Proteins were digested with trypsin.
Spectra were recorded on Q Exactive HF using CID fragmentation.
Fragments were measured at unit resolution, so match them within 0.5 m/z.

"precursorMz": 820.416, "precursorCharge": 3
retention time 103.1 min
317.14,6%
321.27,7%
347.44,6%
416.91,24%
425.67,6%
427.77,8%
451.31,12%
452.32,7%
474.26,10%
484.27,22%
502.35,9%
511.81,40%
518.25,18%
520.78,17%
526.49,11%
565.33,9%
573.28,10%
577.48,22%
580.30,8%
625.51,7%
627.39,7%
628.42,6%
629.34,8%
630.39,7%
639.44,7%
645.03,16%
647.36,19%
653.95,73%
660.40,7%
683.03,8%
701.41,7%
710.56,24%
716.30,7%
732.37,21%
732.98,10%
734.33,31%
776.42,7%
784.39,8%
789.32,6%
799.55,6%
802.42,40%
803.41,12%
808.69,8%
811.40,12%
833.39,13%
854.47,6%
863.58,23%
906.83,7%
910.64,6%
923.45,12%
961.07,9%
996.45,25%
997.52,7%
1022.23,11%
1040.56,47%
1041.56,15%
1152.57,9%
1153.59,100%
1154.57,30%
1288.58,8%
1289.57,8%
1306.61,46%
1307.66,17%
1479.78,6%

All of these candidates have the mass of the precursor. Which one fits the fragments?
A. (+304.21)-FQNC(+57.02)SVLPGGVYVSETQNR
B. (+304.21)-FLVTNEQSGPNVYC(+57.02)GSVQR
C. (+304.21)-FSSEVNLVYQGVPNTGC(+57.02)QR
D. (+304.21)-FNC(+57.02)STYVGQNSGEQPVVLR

(A)

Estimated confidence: 0.99
What each peak is: 427.77: b4++ | 518.25: y4 | 520.78: b6++ | 580.30: b2 | 629.34: y5-H2O | 647.36: y5 | 653.95: y12++ | 683.03: b10++ | 701.41: y13-H2O++ | 710.56: y13++ | 716.30: y6-H2O | 732.37: b11++ | 734.33: y6 | 833.39: y7 | 863.58: b13++ | 906.83: b14++ | 923.45: b5-H2O | 996.45: y8 | 997.52: y8 M+1 | 1022.23: b16++ | 1040.56: b6 | 1041.56: b6 M+1 | 1152.57: y10 | 1153.59: b7 | 1154.57: b7 M+1 | 1288.58: y12-H2O | 1289.57: y12-NH3 or b9-H2O | 1306.61: y12